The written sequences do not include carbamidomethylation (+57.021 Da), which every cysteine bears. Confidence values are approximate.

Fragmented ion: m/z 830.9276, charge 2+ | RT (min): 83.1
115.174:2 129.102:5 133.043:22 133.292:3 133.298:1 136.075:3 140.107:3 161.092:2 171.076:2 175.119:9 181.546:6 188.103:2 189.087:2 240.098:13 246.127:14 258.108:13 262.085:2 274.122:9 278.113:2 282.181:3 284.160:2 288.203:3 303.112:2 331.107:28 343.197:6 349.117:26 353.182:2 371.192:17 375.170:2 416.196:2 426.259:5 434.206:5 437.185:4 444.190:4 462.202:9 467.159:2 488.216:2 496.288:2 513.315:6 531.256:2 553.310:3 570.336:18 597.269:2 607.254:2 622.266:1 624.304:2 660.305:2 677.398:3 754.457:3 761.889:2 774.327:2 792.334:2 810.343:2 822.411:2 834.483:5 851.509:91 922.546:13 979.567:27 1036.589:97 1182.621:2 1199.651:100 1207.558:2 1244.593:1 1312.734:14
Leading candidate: STCIYGGAPK[Propionyl]GPQIR, 0.90
Share of listed intensity explained: 85% | Bonds covered: 12 of 14 | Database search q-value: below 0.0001
Assigned peaks:
115.174 2 unknown
129.102 5 unknown
133.043 22 imm(C(cam))
133.292 3 unknown
133.298 1 unknown
136.075 3 imm(Y)
140.107 3 unknown
161.092 2 a2
171.076 2 b2-H2O
175.119 9 y1
181.546 6 unknown
188.103 2 unknown
189.087 2 b2
240.098 13 unknown
246.127 14 internal CI-CO
258.108 13 unknown
262.085 2 internal TC
274.122 9 internal CI
278.113 2 internal YGG
282.181 3 internal PK[Propionyl]
284.160 2 unknown
288.203 3 y2
303.112 2 unknown
331.107 28 b3-H2O
343.197 6 unknown
349.117 26 b3
353.182 2 unknown
371.192 17 unknown
375.170 2 internal TCI
416.196 2 unknown
426.259 5 y7^2+
434.206 5 a4
437.185 4 internal CIY
444.190 4 b4-H2O
462.202 9 b4
467.159 2 unknown
488.216 2 unknown
496.288 2 y4-NH3
513.315 6 y4
531.256 2 unknown
553.310 3 y5-NH3
570.336 18 y5
597.269 2 unknown
607.254 2 b5-H2O
622.266 1 unknown
624.304 2 unknown
660.305 2 unknown
677.398 3 internal PK[Propionyl]GPQI
754.457 3 y6
761.889 2 unknown
774.327 2 unknown
792.334 2 b8-H2O
810.343 2 b8
822.411 2 parent-NH3^2+
834.483 5 y7-NH3
851.509 91 y7
922.546 13 y8
979.567 27 y9
1036.589 97 y10
1182.621 2 y11-NH3
1199.651 100 y11
1207.558 2 unknown
1244.593 1 unknown
1312.734 14 y12

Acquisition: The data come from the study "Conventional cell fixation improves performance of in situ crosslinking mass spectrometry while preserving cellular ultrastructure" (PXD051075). The study's record names Escherichia coli and Homo sapiens. Sample conditions: strain: A549; material: cells; treatment: 4% formaldehyde fixation; dose: 1 mM labeling reagent; time: 30 min labeling; medium: Ham's F-12K with 10% FBS. The sample was digested using trypsin. Instrument: Orbitrap Eclipse, HCD.